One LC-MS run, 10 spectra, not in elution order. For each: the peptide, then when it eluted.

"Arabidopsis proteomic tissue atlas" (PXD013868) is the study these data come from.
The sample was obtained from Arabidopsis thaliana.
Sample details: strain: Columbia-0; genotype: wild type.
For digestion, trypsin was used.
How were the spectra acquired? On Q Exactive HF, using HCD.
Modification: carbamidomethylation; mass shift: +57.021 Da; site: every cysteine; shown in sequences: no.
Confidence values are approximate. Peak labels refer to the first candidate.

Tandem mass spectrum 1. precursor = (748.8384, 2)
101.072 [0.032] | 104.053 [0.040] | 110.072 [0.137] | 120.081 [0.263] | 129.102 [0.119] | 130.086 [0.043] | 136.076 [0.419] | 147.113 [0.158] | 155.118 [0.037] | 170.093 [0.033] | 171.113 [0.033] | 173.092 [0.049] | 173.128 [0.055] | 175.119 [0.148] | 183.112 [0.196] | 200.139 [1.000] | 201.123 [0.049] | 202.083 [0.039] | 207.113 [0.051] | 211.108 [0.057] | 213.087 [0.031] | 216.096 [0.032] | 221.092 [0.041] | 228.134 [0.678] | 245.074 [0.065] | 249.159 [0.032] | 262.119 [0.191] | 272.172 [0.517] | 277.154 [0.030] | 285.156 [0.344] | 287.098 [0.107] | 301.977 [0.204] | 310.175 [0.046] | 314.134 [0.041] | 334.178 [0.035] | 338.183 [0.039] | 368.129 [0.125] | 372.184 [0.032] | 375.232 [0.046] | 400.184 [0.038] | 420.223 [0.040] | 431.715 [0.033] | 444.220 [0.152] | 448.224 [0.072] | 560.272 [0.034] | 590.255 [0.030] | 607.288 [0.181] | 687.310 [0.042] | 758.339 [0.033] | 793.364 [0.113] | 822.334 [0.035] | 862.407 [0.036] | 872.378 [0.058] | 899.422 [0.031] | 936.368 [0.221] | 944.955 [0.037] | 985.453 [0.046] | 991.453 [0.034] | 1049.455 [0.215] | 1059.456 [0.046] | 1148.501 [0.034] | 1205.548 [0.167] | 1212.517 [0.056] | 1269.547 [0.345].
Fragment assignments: 147.113 y1 | 310.175 y2 | 560.272 y4 | 822.334 y6 | 1049.455 y8 | 1212.517 y9 | 1269.547 y10 | 228.134 b2 | 285.156 b3 | 448.224 b4 | 129.102 y1-18 | 130.086 y1-17 | 758.339 y6-64 | 872.378 y7-64 | 1205.548 y10-64 | 211.108 b2-17 | 200.139 a2 | 420.223 a4 | 171.113 LG internal | 221.092 GY internal | 249.159 YI-28 internal | 277.154 YI internal | 334.178 LGY internal | 104.053 imm. M | 136.076 imm. Y
Best candidate: NLGYINDM[+15.9949]SYYK
Probability: 0.99
Competing matches: none close
Elution time: 65.3 minutes

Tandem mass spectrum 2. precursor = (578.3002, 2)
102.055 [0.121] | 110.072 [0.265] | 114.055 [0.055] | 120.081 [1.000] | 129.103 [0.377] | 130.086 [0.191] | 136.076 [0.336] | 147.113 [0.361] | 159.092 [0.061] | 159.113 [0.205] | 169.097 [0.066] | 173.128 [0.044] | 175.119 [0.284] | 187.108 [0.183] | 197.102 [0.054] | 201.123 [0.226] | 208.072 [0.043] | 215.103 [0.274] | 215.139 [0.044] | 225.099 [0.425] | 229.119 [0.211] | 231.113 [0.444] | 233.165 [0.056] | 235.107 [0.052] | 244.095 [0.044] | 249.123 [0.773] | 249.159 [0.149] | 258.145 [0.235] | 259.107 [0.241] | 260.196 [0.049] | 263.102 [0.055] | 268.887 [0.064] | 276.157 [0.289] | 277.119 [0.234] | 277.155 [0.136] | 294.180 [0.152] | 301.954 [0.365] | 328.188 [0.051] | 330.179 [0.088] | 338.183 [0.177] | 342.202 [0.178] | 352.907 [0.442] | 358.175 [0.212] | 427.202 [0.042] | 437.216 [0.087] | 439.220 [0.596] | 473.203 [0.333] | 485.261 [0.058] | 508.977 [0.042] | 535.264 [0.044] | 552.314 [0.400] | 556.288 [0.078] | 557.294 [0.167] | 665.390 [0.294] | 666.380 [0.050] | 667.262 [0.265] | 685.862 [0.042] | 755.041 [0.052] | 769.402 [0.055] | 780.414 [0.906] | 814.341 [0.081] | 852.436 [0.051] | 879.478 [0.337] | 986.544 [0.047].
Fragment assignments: 147.113 y1 | 276.157 y2 | 439.220 y3 | 665.390 y5 | 780.414 y6 | 879.478 y7 | 277.119 b2 | 129.103 y1-18 | 130.086 y1-17 | 258.145 y2-18 | 259.107 b2-18 | 358.175 b3-18 | 473.203 b4-18 | 102.055 a1 | 249.123 a2 | 187.108 VD-28 internal | 201.123 DI-28 internal | 215.103 VD internal | 229.119 DI internal | 249.159 IY-28 internal | 277.155 IY internal | 328.188 VDI internal | 342.202 DII internal | 120.081 imm. F | 136.076 imm. Y
Best candidate: EFVDIIYEK
Probability: 0.99
Competing matches: none close
Elution time: 81.8 minutes

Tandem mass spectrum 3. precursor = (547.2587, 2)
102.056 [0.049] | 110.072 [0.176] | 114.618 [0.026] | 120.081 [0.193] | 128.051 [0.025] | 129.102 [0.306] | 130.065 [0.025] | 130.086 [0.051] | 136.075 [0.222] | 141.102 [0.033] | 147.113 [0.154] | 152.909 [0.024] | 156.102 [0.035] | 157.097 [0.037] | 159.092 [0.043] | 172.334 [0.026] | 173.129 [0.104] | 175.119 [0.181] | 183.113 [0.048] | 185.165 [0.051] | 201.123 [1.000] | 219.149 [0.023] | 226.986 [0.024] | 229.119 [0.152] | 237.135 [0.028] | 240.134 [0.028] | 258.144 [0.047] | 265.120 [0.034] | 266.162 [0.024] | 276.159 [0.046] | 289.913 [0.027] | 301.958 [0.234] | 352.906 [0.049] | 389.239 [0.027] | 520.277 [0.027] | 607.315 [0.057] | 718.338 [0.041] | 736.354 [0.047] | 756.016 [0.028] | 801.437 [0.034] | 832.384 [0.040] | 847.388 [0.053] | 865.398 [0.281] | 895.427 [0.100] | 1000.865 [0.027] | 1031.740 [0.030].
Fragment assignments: 147.113 y1 | 276.159 y2 | 389.239 y3 | 520.277 y4 | 607.315 y5 | 736.354 y6 | 865.398 y7 | 229.119 b2 | 129.102 y1-18 | 130.086 y1-17 | 258.144 y2-18 | 718.338 y6-18 | 847.388 y7-18 | 201.123 a2 | 102.056 imm. E
Best candidate: DIEESMLEK
Probability: 0.99
Competing matches: none close
Elution time: 63.2 minutes

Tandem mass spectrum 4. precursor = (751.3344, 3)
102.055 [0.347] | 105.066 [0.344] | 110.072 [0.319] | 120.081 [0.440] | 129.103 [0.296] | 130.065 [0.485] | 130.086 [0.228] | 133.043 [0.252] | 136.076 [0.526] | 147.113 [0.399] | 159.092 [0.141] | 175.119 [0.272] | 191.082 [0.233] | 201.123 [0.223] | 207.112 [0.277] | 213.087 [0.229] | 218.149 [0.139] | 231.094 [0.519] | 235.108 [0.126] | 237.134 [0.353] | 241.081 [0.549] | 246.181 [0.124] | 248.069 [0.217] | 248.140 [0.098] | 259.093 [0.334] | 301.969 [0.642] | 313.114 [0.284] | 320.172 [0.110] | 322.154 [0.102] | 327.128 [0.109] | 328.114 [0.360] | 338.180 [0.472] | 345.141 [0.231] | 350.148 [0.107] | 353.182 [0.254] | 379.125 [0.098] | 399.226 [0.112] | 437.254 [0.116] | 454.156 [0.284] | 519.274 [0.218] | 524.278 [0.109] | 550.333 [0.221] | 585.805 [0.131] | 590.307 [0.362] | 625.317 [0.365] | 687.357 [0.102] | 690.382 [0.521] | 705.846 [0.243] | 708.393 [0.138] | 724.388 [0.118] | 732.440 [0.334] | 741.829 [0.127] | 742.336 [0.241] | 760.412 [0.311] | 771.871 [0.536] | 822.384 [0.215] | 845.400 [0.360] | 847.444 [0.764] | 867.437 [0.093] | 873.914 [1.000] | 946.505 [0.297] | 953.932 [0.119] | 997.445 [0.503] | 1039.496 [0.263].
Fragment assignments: 175.119 y1 | 519.274 y4 | 590.307 y5 | 760.412 y7 | 847.444 y8 | 946.505 y9 | 585.805 y11^2 | 771.871 y14^2 | 845.400 y15^2 | 873.914 y16^2 | 953.932 y17^2 | 997.445 y18^2 | 259.093 b2 | 705.846 y13-17^2 | 241.081 b2-18 | 328.114 b3-18 | 102.055 a1 | 231.094 a2 | 237.134 HV internal | 248.069 SC internal | 327.128 QES-18 internal | 345.141 QES internal | 110.072 imm. H | 120.081 imm. F | 133.043 imm. C(cam)
Best candidate: EESCGFDQESHVSGLAACLR
Probability: 0.90
Competing matches: none close
Elution time: 71.0 minutes

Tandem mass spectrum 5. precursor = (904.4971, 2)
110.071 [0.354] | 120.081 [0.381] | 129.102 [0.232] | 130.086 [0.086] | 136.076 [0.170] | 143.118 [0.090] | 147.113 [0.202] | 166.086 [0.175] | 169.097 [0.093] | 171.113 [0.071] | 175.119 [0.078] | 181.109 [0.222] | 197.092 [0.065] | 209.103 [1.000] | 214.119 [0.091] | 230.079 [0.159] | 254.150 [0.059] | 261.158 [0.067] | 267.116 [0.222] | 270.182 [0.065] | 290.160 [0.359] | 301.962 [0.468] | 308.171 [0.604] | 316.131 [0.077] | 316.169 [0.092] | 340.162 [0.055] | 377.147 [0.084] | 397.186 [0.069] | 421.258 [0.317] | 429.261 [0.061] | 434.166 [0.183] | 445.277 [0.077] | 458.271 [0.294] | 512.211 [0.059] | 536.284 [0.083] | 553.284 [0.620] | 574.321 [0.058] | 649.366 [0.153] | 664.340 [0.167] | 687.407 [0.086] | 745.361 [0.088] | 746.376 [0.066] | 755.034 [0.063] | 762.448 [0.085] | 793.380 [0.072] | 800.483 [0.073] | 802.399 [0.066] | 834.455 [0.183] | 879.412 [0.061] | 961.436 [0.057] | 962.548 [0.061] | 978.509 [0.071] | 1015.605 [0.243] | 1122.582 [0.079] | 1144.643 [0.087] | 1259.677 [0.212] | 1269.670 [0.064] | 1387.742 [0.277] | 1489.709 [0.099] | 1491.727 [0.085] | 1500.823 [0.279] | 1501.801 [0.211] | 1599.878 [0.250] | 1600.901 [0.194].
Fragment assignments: 175.119 y1 | 1015.605 y8 | 1144.643 y9 | 1259.677 y10 | 1387.742 y11 | 1500.823 y12 | 1599.878 y13 | 209.103 b2 | 308.171 b3 | 421.258 b4 | 664.340 b6 | 793.380 b7 | 290.160 b3-18 | 181.109 a2 | 143.118 AV-28 internal | 171.113 AV internal | 261.158 IF internal | 445.277 IIFA internal | 110.071 imm. H | 120.081 imm. F
Best candidate: HAVIQDEPLWIIFAR
Probability: 0.99
Competing matches: none close
Probably mixed in: NDFGVWEIFLPNNADGSPAIPHGSR (3+), giving 230.079 b2 | 377.147 b3 | 434.166 b4 | 553.284 y5 | 834.455 y8 | 961.436 b8 | 978.509 y10 | 1489.709 y15
Elution time: 113.6 minutes

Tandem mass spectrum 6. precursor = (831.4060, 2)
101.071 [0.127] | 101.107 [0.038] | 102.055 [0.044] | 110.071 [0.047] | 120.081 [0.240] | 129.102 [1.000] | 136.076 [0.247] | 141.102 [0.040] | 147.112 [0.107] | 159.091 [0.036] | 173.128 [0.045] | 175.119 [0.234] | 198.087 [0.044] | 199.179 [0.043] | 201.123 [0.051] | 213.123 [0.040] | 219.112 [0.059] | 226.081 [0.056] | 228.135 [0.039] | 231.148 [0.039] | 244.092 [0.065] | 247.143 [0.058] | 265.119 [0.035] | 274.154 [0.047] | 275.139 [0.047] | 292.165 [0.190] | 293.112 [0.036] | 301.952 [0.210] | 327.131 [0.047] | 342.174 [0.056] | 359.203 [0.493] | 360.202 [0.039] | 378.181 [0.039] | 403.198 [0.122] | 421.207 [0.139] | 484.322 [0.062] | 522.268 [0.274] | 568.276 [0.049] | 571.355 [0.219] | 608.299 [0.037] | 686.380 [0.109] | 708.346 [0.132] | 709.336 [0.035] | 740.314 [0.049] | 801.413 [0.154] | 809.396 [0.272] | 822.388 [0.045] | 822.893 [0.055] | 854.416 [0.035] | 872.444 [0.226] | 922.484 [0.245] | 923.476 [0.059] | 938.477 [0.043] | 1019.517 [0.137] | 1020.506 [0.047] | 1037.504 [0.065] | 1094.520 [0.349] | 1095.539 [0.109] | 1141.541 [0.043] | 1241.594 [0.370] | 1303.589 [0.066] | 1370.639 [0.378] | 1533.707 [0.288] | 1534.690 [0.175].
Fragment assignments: 175.119 y1 | 359.203 y3 | 522.268 y4 | 708.346 y5 | 809.396 y6 | 922.484 y7 | 1037.504 y8 | 1094.520 y9 | 1241.594 y10 | 1370.639 y11 | 1533.707 y12 | 292.165 b2 | 421.207 b3 | 568.276 b4 | 1303.589 b10 | 342.174 y3-17 | 274.154 b2-18 | 275.139 b2-17 | 403.198 b3-18 | 101.107 a1 | 822.388 precursor-18^2 | 822.893 precursor-17^2 | 265.119 YE-28 internal | 293.112 YE internal | 102.055 imm. E | 120.081 imm. F | 136.076 imm. Y | 159.091 imm. W
Best candidate: KYEFGDITWYPSR
Probability: 0.99
Competing matches: none close
Elution time: 84.3 minutes

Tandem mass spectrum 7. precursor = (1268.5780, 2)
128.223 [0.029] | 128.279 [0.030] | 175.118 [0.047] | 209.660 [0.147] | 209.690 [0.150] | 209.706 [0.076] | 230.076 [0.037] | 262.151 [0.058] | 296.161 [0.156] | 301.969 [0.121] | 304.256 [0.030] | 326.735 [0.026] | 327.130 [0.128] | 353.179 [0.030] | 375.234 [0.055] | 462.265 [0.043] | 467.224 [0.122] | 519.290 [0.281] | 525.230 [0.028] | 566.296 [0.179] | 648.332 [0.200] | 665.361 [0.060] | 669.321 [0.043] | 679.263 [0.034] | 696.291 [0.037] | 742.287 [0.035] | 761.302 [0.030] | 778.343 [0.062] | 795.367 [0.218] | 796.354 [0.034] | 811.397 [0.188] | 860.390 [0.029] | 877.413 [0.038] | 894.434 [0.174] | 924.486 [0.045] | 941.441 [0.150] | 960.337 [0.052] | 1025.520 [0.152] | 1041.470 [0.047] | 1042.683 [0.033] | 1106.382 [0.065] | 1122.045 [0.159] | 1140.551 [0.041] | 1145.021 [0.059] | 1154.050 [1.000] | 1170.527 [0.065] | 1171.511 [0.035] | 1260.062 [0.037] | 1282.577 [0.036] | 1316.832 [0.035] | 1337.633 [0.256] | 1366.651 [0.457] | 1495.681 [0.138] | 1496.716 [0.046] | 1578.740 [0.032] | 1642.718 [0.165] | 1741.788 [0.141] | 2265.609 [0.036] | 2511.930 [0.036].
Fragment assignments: 175.118 y1 | 262.151 y2 | 375.234 y3 | 462.265 y4 | 519.290 y5 | 648.332 y6 | 811.397 y7 | 924.486 y8 | 1025.520 y9 | 1140.551 y10 | 1366.651 y12 | 1495.681 y13 | 1642.718 y14 | 1741.788 y15 | 1154.050 y21^2 | 230.076 b2 | 327.130 b3 | 525.230 b5 | 696.291 b7 | 795.367 b8 | 894.434 b9 | 1041.470 b10 | 1170.527 b11 | 1122.045 y21-64^2 | 1145.021 y21-18^2 | 679.263 b7-17 | 778.343 b8-17 | 877.413 b9-17 | 1260.062 precursor-17^2 | 296.161 PPT internal | 353.179 PPTG internal | 467.224 PPTGN internal | 566.296 PPTGNV internal
Best candidate: NDPPTGNVVM[+15.9949]EPEDTLYEGSISR
Probability: 0.99
Competing matches: none close
Elution time: 73.3 minutes

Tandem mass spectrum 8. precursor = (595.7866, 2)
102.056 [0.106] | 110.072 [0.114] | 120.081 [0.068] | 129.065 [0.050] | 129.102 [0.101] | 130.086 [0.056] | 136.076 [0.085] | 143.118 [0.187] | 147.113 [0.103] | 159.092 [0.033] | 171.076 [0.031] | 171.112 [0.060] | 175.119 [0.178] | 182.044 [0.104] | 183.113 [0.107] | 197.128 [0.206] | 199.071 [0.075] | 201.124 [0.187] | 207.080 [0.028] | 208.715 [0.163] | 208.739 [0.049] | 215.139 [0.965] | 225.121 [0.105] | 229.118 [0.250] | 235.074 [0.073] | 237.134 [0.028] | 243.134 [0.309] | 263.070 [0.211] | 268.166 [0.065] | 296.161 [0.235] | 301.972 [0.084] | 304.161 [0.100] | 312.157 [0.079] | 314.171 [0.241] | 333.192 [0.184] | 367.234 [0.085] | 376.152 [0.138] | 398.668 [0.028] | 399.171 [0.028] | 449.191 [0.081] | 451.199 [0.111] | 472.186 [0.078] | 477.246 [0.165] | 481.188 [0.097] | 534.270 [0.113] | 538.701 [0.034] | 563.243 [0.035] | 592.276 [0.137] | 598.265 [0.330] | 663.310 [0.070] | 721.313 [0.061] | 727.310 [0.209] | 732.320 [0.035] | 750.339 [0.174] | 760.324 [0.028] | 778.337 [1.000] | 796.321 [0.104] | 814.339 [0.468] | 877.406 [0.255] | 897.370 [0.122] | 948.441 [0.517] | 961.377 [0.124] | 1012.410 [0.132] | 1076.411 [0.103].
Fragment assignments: 147.113 y1 | 333.192 y2 | 477.246 y4 | 592.276 y5 | 721.313 y6 | 778.337 y7 | 877.406 y8 | 948.441 y9 | 243.134 b2 | 314.171 b3 | 129.102 y1-18 | 130.086 y1-17 | 760.324 y7-18 | 225.121 b2-18 | 296.161 b3-18 | 102.056 a1 | 215.139 a2 | 143.118 AV-28 internal | 171.112 AV internal | 159.092 imm. W
Best candidate: EIAVGEDGSWK
Probability: 0.99
Competing matches: none close
Elution time: 58.3 minutes

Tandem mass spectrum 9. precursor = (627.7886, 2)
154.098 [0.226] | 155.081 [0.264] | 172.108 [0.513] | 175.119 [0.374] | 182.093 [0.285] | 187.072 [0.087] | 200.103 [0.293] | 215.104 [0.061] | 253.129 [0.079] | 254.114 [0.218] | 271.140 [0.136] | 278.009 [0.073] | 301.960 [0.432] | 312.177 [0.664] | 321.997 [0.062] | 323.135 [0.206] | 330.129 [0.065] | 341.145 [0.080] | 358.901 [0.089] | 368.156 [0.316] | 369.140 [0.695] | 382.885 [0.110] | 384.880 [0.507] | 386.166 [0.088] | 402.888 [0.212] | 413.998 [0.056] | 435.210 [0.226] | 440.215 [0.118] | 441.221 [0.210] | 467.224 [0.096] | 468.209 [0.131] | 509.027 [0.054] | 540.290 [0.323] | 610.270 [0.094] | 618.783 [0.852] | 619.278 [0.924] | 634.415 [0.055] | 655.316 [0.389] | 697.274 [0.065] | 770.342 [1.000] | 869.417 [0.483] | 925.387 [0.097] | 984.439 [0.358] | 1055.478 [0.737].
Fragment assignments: 175.119 y1 | 312.177 y2 | 441.221 y3 | 540.290 y4 | 655.316 y5 | 770.342 y6 | 869.417 y7 | 435.210 y7^2 | 984.439 y8 | 1055.478 y9 | 200.103 b2 | 271.140 b3 | 386.166 b4 | 182.093 b2-18 | 253.129 b3-18 | 254.114 b3-17 | 368.156 b4-18 | 369.140 b4-17 | 467.224 b5-18 | 468.209 b5-17 | 697.274 b7-18 | 925.387 b9-18 | 172.108 a2 | 618.783 precursor-18^2 | 619.278 precursor-17^2 | 187.072 AD internal | 215.104 DV internal | 330.129 DVD internal
Best candidate: QAADVDDVEHR
Probability: 0.99
Competing matches: none close
Elution time: 28.2 minutes

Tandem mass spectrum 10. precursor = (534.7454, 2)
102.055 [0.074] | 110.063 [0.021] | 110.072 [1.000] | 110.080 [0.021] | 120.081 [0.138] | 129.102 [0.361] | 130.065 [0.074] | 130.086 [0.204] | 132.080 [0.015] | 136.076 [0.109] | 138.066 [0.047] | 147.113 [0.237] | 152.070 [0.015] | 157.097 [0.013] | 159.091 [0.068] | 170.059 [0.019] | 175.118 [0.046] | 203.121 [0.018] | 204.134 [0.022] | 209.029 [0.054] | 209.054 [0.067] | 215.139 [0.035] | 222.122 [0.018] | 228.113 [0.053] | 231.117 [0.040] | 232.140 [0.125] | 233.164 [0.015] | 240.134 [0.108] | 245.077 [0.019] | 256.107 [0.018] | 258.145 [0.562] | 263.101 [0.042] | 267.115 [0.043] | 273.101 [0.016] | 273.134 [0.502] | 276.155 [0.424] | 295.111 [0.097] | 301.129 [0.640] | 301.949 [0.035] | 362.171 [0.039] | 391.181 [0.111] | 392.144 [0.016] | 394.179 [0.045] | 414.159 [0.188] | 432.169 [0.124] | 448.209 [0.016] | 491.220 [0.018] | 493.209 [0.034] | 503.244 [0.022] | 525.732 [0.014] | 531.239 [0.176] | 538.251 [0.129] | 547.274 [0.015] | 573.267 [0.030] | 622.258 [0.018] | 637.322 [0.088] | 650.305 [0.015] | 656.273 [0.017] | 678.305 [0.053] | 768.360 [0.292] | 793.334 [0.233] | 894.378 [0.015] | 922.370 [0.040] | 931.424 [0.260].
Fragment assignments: 147.113 y1 | 276.155 y2 | 391.181 y3 | 538.251 y4 | 637.322 y5 | 768.360 y6 | 931.424 y7 | 301.129 b2 | 432.169 b3 | 531.239 b4 | 678.305 b5 | 793.334 b6 | 922.370 b7 | 129.102 y1-18 | 130.086 y1-17 | 258.145 y2-18 | 414.159 b3-18 | 273.134 a2 | 503.244 a4 | 894.378 a7 | 203.121 MV-28 internal | 231.117 MV internal | 245.077 DE internal | 263.101 FD internal | 267.115 YM-28 internal | 295.111 YM internal | 362.171 VFD internal | 392.144 FDE internal | 394.179 YMV internal | 493.209 MVFD internal | 102.055 imm. E | 110.072 imm. H | 120.081 imm. F | 136.076 imm. Y
Best candidate: HYMVFDEK
Probability: 0.99
Competing matches: none close
Elution time: 51.3 minutes